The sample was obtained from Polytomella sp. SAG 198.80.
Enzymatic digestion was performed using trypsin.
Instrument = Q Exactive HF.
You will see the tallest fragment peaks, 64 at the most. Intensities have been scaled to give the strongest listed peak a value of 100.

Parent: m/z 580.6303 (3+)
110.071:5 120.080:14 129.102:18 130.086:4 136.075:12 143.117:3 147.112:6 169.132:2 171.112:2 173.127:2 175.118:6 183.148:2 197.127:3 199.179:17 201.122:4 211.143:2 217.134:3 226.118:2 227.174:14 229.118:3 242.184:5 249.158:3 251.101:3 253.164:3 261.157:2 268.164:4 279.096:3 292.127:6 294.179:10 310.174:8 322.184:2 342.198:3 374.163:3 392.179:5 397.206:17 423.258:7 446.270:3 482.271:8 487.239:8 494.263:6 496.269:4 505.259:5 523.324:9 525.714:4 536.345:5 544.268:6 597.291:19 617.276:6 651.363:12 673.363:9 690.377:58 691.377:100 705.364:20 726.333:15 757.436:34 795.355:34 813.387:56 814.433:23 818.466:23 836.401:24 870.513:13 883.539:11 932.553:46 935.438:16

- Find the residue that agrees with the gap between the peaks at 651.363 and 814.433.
  Observed 163.070, residue mass 163.063, matched to tyrosine (Y).

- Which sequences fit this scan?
  1. LRPDDESLYDLLYK | 0.99

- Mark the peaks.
  147.112 (y1); 310.174 (y2); 423.258 (y3); 536.345 (y4); 651.363 (y5); 814.433 (y6); 482.271 (b4); 597.291 (b5); 726.333 (b6); 813.387 (b7); 129.102 (y1-H2O); 130.086 (y1-NH3); 253.164 (b2-NH3); 175.118 (b3-H2O 2+); 795.355 (b7-H2O); 342.198 (int(DLL)); 392.179 (int(LYD)); 505.259 (int(LYDL)); 136.075 (immonium Y)

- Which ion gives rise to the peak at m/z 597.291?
  The ion b5 gives the peak at m/z 597.291; it corresponds to the first 5 residues (LRPDD), charge 1+.

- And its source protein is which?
  PFU domain-containing protein (PPAR00522_LOCUS17306, A0A7S0VAT8, Polytomella parva), residues 724 to 737.